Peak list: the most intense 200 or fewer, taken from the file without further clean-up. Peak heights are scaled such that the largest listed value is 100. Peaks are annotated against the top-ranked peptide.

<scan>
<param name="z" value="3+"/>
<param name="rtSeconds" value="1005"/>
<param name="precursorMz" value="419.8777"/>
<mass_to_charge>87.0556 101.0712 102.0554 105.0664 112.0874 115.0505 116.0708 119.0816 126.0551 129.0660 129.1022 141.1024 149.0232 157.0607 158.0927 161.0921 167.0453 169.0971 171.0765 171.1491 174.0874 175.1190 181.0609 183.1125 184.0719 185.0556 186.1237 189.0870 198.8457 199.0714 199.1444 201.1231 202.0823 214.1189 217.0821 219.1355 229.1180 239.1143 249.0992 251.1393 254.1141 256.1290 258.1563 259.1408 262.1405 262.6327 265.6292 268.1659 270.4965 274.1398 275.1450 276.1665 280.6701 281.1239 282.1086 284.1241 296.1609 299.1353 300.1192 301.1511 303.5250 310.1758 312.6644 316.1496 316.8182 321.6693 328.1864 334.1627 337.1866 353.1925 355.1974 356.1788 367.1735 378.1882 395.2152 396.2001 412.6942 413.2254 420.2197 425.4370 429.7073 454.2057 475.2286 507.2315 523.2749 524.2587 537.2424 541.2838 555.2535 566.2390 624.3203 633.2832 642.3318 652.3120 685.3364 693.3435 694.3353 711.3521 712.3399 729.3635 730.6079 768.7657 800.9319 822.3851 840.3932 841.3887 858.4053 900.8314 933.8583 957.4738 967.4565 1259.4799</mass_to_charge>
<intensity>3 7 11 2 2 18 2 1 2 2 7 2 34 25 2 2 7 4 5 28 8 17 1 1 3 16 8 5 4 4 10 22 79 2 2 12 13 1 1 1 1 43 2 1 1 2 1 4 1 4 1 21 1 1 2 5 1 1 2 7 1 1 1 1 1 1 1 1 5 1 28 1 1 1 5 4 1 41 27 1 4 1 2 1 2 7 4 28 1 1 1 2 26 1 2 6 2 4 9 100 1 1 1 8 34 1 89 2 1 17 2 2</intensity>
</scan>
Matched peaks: {"87.0556": "imm N", "101.0712": "imm Q", "102.0554": "imm E", "112.0874": "imm R-17", "158.0927": "y1-17", "161.0921": "int(ST-28)", "171.0765": "int(ST-18)", "171.1491": "int(VV-28)", "174.0874": "a2", "175.1190": "y1", "184.0719": "b2-18", "185.0556": "b2-17", "186.1237": "int(NV-28)", "189.0870": "int(ST)", "199.0714": "int(ES-18)", "199.1444": "int(VV)", "201.1231": "int(VE-28)", "202.0823": "b2", "214.1189": "int(NV)", "217.0821": "int(ES)", "229.1180": "int(VE)", "239.1143": "int(HT)", "258.1563": "y2-18", "259.1408": "y2-17", "262.1405": "y4-18(2+)", "262.6327": "y4-17(2+)", "276.1665": "y2", "284.1241": "b3-17", "301.1511": "b3", "310.1758": "int(VVE-18)", "312.6644": "y5-18(2+)", "316.1496": "int(VES)", "321.6693": "y5(2+)", "328.1864": "int(VVE)", "356.1788": "y6-18(2+)", "367.1735": "int(TQH)", "395.2152": "y3-18", "396.2001": "y3-17", "413.2254": "y3", "429.7073": "y7(2+)", "454.2057": "int(STQH)", "523.2749": "y4-18", "524.2587": "y4-17", "541.2838": "y4", "624.3203": "y5-18", "642.3318": "y5", "711.3521": "y6-18", "712.3399": "y6-17", "729.3635": "y6", "840.3932": "y7-18", "858.4053": "y7", "957.4738": "y8"}
Sequence: SNVVESTQHTR
Confidence: confident
Competing matches: none close
Modifications: none
Precursor mass error: +0.3 ppm
Explained intensity: 69%
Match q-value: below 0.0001

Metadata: The sample under study is from Schistosoma mansoni. Sample details: material: esophageal fragment; time: adult, 45 days after mouse infection. Protease for the digest: trypsin.